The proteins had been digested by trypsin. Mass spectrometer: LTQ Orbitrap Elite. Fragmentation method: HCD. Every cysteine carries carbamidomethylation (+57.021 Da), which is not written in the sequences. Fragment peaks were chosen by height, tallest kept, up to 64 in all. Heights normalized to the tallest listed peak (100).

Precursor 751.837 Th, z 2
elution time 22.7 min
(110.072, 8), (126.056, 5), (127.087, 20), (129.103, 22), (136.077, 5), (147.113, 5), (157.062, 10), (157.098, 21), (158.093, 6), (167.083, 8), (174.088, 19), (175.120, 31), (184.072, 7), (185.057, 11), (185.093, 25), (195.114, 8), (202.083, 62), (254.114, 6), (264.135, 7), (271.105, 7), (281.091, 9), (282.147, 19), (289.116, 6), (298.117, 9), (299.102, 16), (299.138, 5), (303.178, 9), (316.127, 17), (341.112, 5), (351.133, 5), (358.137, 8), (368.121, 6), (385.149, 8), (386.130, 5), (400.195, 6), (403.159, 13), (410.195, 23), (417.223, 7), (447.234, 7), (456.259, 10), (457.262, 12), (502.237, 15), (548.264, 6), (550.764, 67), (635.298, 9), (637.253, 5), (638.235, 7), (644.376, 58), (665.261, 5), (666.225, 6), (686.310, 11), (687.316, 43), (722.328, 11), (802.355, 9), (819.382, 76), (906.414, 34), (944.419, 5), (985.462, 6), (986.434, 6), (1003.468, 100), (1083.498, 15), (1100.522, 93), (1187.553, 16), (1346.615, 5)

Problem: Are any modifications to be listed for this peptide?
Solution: No, none.

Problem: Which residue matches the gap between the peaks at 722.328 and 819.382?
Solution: Difference 97.054, in line with proline (P) (residue mass 97.053).

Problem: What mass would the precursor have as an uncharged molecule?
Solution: 1501.659 Da [(m/z − 1.00728) × 2].

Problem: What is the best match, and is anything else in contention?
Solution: NSNSPPSPSSMNQR
Confidence: 99%

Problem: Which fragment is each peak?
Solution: 175.120 is y1, 303.178 is y2, 417.223 is y3, 548.264 is y4, 635.298 is y5, 722.328 is y6, 819.382 is y7, 410.195 is y7 2+, 906.414 is y8, 1003.468 is y9, 502.237 is y9 2+, 1100.522 is y10, 550.764 is y10 2+, 1187.553 is y11, 202.083 is b2, 316.127 is b3, 403.159 is b4, 158.093 is y1-NH3, 400.195 is y3-NH3, 802.355 is y7-NH3, 985.462 is y9-H2O, 986.434 is y9-NH3, 1083.498 is y10-NH3, 686.310 is y13-NH3 2+, 184.072 is b2-H2O, 185.057 is b2-NH3, 298.117 is b3-H2O, 299.102 is b3-NH3, 385.149 is b4-H2O, 386.130 is b4-NH3, 174.088 is a2, 157.098 is internal SP-CO, 167.083 is internal SP-H2O, 185.093 is internal SP, 195.114 is internal PP, 264.135 is internal SPP-H2O, 271.105 is internal SNS-H2O, 282.147 is internal SPP, 289.116 is internal SNS, 299.138 is internal NSP

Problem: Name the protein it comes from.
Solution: Interferon regulatory factor 2-binding protein 2 (IRF2BP2, Q7Z5L9), residues 454 to 467.

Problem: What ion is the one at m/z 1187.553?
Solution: The peak at m/z 1187.553 is assigned to y11, which represents the last 11 residues (SPPSPSSMNQR), charge 1+.

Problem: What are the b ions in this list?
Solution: b2, b3 and b4.